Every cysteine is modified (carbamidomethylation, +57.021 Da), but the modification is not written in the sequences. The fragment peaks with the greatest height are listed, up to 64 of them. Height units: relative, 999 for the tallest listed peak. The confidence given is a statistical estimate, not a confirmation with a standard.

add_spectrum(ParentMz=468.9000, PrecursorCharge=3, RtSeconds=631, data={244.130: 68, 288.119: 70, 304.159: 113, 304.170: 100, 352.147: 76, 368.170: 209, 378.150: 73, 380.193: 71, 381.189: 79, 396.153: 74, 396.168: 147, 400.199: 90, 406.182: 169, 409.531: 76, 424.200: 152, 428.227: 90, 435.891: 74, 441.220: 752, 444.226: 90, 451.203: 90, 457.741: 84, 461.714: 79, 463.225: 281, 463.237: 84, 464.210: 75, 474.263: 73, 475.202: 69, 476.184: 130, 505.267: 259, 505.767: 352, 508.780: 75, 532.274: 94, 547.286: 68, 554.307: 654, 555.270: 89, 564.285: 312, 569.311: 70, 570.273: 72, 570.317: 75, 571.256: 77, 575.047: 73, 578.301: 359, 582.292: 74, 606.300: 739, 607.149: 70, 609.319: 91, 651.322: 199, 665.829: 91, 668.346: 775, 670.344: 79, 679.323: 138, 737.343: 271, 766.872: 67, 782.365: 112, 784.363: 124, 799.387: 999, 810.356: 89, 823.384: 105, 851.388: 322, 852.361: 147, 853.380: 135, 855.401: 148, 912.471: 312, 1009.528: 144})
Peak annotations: y2 +ER at 304.159; y3 +H at 441.220; y4 +I at 554.307; y5 +N at 668.346; y6 +M at 799.387; y6++ at 400.199; y7 +I at 912.471; y8 +P at 1009.528; y8++ at 505.267; b4 at 396.168; b6 +PI at 606.300; b7 +M at 737.343; b8 +N at 851.388; y3-NH3 at 424.200; y5-NH3 at 651.322; y6-NH3 at 782.365; y11-NH3++ at 665.829; b4-H2O at 378.150; b5-H2O at 475.202; b5-NH3 at 476.184; a4 at 368.170; precursor-NH3+++ at 463.225; int(IHE) at 380.193; int(PIMNI) at 569.311
Suggested sequence: GSNHPIMNIHER (65%); GSNHPIMNLHER (35%)
Precursor neutral mass: 1403.678 Da

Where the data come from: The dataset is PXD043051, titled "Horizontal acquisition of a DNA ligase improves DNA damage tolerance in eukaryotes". Species sampled: Adineta vaga. The sample: material: whole animal soluble protein extract. Digestion was done with trypsin. The measurements were made on timsTOF Pro.